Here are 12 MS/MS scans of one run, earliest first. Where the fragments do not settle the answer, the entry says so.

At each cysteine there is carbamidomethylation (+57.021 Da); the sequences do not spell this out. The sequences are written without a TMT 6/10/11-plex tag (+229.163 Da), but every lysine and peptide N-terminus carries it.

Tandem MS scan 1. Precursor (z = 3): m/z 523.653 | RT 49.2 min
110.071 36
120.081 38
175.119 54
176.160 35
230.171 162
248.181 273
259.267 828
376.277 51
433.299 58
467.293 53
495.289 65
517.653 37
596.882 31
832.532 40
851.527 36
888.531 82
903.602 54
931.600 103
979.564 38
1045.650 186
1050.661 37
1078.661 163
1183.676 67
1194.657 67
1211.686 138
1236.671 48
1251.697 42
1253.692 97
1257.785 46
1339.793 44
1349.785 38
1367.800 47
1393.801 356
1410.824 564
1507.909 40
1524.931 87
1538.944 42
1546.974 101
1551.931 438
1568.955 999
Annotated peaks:
- y1, 175.12
- b4, 832.53
- b5, 931.60
- b6, 1078.66
- a5, 903.60
- imm. F, 120.08
- tag ion, 230.17
Suggested sequence: KTSGVFIMAR selected as M+1 (fair, 65%); or something else (speculative, 35%)
Measured neutral mass: 1567.937 Da (M+1 peak)

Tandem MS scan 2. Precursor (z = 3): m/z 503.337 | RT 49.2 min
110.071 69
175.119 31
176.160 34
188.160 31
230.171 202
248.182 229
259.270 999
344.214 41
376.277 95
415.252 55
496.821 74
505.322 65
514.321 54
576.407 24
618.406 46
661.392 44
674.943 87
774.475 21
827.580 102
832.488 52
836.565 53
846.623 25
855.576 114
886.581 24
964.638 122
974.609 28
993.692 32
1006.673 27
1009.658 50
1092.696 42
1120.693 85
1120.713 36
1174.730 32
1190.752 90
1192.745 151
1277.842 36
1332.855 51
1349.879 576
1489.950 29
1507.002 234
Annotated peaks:
- y1, 376.28
- y3, 846.62
- y4, 993.69
- b1, 344.21
- b2, 415.25
- b3, 514.32
- b4, 661.39
- b5, 774.48
- p, 1507.00
- tag ion, 230.17
Suggested sequence: NAVFLKK selected as M+1 (good, 90%)
Formula: C63[13C]12H126N13[15N]3O15
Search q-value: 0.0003
Measured neutral mass: 1506.989 Da (M+1 peak)
Stretches of unproven order: none

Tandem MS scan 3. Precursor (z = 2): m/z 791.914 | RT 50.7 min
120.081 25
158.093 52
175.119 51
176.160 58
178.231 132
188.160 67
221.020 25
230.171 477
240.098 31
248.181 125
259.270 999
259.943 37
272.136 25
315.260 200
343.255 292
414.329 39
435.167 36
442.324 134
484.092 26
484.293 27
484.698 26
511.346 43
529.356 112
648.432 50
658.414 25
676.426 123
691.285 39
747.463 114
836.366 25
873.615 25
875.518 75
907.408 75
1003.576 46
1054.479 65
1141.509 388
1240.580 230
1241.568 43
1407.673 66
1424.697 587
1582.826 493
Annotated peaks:
- y1, 175.12
- y7, 836.37
- y8, 907.41
- y9, 1054.48
- y10, 1141.51
- y11, 1240.58
- b1, 343.26
- b2, 442.32
- b3, 529.36
- b4, 676.43
- b5, 747.46
- b6, 875.52
- b7, 1003.58
- y1-NH3, 158.09
- y3-NH3, 272.14
- y4-NH3, 435.17
- y6-NH3, 691.29
- b3-H2O, 511.35
- b4-H2O, 658.41
- a1, 315.26
- a2, 414.33
- a4, 648.43
- p, 1582.83
- imm. F, 120.08
- tag ion, 230.17
Suggested sequence: LVSFAQQQM[+31.9898]GGR (good, 90%)
Formula: C64[13C]4H112N19[15N]O21S
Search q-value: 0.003
Measured neutral mass: 1581.813 Da
Stretches of unproven order: Q8-G11

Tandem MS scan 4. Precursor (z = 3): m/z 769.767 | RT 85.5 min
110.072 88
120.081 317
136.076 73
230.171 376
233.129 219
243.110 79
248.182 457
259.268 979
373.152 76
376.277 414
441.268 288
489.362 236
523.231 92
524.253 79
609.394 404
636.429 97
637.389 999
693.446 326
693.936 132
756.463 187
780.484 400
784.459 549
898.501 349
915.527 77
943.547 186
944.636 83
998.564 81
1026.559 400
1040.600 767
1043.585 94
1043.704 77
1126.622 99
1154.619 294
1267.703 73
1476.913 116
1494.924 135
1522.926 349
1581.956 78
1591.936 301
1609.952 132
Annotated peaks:
- y1, 376.28
- y2, 489.36
- y3, 636.43
- y4, 693.45
- y5, 780.48
- y6, 943.55
- y7, 1040.60
- b3, 441.27
- b5, 637.39
- b6, 784.46
- b7, 898.50
- b8, 1026.56
- b9, 1154.62
- b10, 1267.70
- a5, 609.39
- a6, 756.46
- a8, 998.56
- a9, 1126.62
- internal NQ, 243.11
- imm. F, 120.08
- imm. Y, 136.08
- tag ion, 230.17
Suggested sequence: PGGPVFNQQLPYSGFIK (firm, 99%)
Formula: C104[13C]8H169N23[15N]2O27
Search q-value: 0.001
Measured neutral mass: 2306.279 Da
Stretches of unproven order: P1-G3, P4-V5

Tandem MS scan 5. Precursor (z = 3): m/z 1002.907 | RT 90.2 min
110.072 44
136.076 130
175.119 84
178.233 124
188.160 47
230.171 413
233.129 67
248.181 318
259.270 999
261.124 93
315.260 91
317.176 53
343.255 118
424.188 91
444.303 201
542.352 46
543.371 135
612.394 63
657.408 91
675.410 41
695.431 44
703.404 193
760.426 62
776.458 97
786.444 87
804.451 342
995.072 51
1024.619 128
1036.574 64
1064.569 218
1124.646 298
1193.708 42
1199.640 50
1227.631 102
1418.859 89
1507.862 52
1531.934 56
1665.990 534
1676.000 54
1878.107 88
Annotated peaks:
- y1, 175.12
- y6, 657.41
- y7, 786.44
- y10, 1124.65
- y13, 1665.99
- b1, 343.26
- b2, 444.30
- b3, 543.37
- b4, 703.40
- b5, 804.45
- b7, 1064.57
- b8, 1227.63
- y12-NH3^2+, 776.46
- a1, 315.26
- a4, 675.41
- a7, 1036.57
- a8, 1199.64
- internal PY-CO, 233.13
- internal PY, 261.12
- internal PYY, 424.19
- internal PSK, 542.35
- imm. Y, 136.08
- tag ion, 230.17
Suggested sequence: LTVCTPYYIPSKPLQEALINAR selected as M+1 (firm, 99%)
Formula: C132[13C]8H227N31[15N]2O37S
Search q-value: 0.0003
Measured neutral mass: 3005.699 Da (M+1 peak)
Stretches of unproven order: P6-Y7, P10-K12, P13-Q15, A17-A21

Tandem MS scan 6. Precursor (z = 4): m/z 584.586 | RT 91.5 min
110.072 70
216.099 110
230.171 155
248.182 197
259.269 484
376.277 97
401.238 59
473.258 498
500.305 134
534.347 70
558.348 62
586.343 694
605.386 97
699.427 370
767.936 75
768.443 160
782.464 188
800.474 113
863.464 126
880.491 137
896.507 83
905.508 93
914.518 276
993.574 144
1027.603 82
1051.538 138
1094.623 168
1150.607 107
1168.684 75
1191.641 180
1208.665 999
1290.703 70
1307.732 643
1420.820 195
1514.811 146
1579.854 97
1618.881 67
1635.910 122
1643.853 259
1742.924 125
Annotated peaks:
- y1, 376.28
- y5, 880.49
- y6, 993.57
- y7, 1094.62
- y8, 1208.67
- y9, 1307.73
- y10, 1420.82
- y11^2+, 767.94
- y12, 1635.91
- b2, 473.26
- b3, 586.34
- b4, 699.43
- b5, 800.47
- b6, 914.52
- b7, 1027.60
- y5-NH3, 863.46
- y8-NH3, 1191.64
- y9-NH3, 1290.70
- y12-NH3, 1618.88
- b5-H2O, 782.46
- b6-H2O, 896.51
- a3, 558.35
- internal TN, 216.10
- tag ion, 230.17
- y11^2+ M+1, 768.44
Suggested sequence: NELITNLVNTLSTCRK selected as M+1 (firm, 99%)
Formula: C94[13C]8H178N26[15N]2O31S
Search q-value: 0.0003
Measured neutral mass: 2334.315 Da (M+1 peak)
Stretches of unproven order: N1-E2, S12-R15

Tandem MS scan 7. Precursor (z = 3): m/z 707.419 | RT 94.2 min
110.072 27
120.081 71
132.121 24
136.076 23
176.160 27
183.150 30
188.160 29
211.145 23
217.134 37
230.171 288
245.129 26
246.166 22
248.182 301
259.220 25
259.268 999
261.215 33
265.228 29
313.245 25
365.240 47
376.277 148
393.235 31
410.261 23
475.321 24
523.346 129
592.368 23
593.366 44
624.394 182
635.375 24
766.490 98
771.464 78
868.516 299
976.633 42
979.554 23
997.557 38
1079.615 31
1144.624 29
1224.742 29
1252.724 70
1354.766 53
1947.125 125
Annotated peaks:
- y1, 376.28
- y2, 523.35
- y3, 624.39
- y4, 771.46
- y5, 868.52
- y6, 997.56
- y7, 1144.62
- b1, 393.24
- b4, 976.63
- y6-H2O, 979.55
- a1, 365.24
- imm. F, 120.08
- imm. Y, 136.08
- tag ion, 230.17
Suggested sequence: YKP[+15.9949]LFEPFTFK (speculative, 30%); or something else (fair, 70%)
Measured neutral mass: 2119.235 Da

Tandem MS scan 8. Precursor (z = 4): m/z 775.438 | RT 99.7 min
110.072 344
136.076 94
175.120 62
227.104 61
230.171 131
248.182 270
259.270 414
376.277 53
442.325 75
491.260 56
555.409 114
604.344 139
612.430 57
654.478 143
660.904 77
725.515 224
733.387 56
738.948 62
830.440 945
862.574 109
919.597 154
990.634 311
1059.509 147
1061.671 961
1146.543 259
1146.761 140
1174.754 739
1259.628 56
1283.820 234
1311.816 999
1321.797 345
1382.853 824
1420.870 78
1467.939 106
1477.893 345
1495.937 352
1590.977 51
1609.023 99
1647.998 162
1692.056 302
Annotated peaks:
- y1, 175.12
- y4, 491.26
- y5, 604.34
- y6, 733.39
- y7, 830.44
- y10, 1059.51
- y11, 1146.54
- y12, 1259.63
- b2, 442.33
- b3, 555.41
- b4, 654.48
- b5, 725.52
- b6, 862.57
- b7, 919.60
- b8, 990.63
- b9, 1061.67
- b10, 1174.75
- b11, 1311.82
- b12, 1382.85
- b13, 1495.94
- b14, 1609.02
- b15-H2O, 1692.06
- a10, 1146.76
- a11, 1283.82
- a13, 1467.94
- internal PE, 227.10
- imm. H, 110.07
- tag ion, 230.17
Suggested sequence: VLIVAHGAAIHALLTEISGGDPELQSTR selected as M+1 (firm, 99%)
Formula: C134[13C]4H230N37[15N]O42
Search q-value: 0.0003
Measured neutral mass: 3097.723 Da (M+1 peak)
Stretches of unproven order: V1-L2, T15-E16, G19-D21, Q25-T27

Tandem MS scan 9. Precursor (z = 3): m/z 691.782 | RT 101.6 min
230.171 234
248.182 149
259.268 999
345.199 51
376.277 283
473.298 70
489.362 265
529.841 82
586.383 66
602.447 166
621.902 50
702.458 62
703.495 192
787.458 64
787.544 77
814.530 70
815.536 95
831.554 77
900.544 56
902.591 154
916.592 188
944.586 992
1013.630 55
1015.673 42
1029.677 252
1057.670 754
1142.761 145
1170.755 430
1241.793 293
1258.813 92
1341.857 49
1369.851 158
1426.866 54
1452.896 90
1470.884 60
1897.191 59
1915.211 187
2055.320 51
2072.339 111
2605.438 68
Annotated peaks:
- y1, 376.28
- y2, 489.36
- y3, 602.45
- y4, 703.50
- y5, 831.55
- y6, 902.59
- y7, 1015.67
- b1, 345.20
- b2, 702.46
- b3, 815.54
- b4, 944.59
- b5, 1057.67
- b6, 1170.76
- b7, 1241.79
- b8, 1369.85
- y5-NH3, 814.53
- b9-H2O, 1452.90
- a3, 787.54
- a4, 916.59
- a5, 1029.68
- a6, 1142.76
- a8, 1341.86
- p, 2072.34
- tag ion, 230.17
Suggested sequence: DKLELIAQTLLK selected as M+1 (firm, 99%)
Formula: C87[13C]12H173N18[15N]3O25
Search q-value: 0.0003
Measured neutral mass: 2072.324 Da (M+1 peak)
Stretches of unproven order: none

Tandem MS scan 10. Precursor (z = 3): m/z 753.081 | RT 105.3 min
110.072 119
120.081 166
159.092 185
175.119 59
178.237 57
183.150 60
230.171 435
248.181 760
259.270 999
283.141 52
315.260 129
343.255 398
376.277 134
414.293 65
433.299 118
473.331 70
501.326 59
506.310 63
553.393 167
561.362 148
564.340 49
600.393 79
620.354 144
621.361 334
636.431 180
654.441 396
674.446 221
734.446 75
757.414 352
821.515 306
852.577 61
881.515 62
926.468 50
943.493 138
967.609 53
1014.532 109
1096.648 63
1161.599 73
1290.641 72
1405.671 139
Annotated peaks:
- y1, 175.12
- y4, 506.31
- y5, 620.35
- y6, 757.41
- y7, 943.49
- y8, 1014.53
- y9, 1161.60
- y10, 1290.64
- y11, 1405.67
- b1, 343.26
- b3, 553.39
- b4, 654.44
- b6, 852.58
- b7, 967.61
- b8, 1096.65
- y7-NH3, 926.47
- b4-H2O, 636.43
- a1, 315.26
- imm. H, 110.07
- imm. F, 120.08
- imm. W, 159.09
- tag ion, 230.17
Suggested sequence: LPITVVN[+0.9840]EFAWHNLFAR (firm, 99%)
Formula: C105[13C]4H162N25[15N]O26
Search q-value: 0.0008
Measured neutral mass: 2256.221 Da
Stretches of unproven order: P2-I3, L14-A16

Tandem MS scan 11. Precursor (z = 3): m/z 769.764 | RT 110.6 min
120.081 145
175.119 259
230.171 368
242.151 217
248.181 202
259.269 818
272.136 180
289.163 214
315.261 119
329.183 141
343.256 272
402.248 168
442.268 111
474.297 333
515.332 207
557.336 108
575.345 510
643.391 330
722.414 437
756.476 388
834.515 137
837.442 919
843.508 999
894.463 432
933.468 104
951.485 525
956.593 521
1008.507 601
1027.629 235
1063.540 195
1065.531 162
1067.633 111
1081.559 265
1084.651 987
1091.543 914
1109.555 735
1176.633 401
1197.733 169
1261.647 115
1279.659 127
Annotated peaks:
- y1, 175.12
- y2, 289.16
- y3, 402.25
- y4, 515.33
- y5, 643.39
- y6, 756.48
- y7, 843.51
- y8, 956.59
- y9, 1027.63
- y10, 1084.65
- y11, 1197.73
- b1, 343.26
- b2, 474.30
- b3, 575.35
- b4, 722.41
- b5, 837.44
- b6, 894.46
- b7, 951.49
- b8, 1008.51
- b9, 1109.56
- b11, 1279.66
- y2-NH3, 272.14
- y10-NH3, 1067.63
- b3-H2O, 557.34
- b7-H2O, 933.47
- b9-H2O, 1091.54
- b11-H2O, 1261.65
- a1, 315.26
- a9, 1081.56
- internal LQ, 242.15
- internal SLQ, 329.18
- internal LSLQ, 442.27
- imm. F, 120.08
- tag ion, 230.17
Suggested sequence: IMTFDGGGTLGALSLQLLNR selected as M+1 (firm, 99%)
Formula: C99[13C]4H173N26[15N]O30S
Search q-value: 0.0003
Measured neutral mass: 2306.270 Da (M+1 peak)
Stretches of unproven order: none

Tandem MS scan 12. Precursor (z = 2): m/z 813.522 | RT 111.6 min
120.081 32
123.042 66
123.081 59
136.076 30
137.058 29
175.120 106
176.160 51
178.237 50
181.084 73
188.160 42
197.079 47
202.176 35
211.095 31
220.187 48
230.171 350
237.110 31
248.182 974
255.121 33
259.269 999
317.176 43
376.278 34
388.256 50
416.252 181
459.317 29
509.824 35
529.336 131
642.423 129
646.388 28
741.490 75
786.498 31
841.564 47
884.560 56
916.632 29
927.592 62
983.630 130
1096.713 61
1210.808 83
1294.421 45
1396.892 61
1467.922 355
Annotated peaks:
- y1, 175.12
- y8, 884.56
- y9, 983.63
- y10, 1096.71
- b1, 416.25
- b2, 529.34
- b3, 642.42
- b4, 741.49
- b6, 927.59
- a1, 388.26
- tag ion, 230.17
Suggested sequence: WLLVVSPTVLIR selected as M+1 (firm, 99%)
Formula: C76[13C]4H134N17[15N]O17
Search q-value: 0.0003
Measured neutral mass: 1625.029 Da (M+1 peak)
Stretches of unproven order: V5-S6, P7-I11

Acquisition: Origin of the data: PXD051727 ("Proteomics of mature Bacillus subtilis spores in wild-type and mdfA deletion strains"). The origin of the sample is Bacillus subtilis PY79. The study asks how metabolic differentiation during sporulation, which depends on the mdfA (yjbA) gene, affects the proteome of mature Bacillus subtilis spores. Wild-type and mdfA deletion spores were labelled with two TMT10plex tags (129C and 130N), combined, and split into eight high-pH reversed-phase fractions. Experimental condition: strain: PY79; material: mature spores; extract: high pH reversed-phase peptide fraction; fraction: 8. Peptides were produced with trypsin as the protease. The instrument used was Orbitrap Fusion.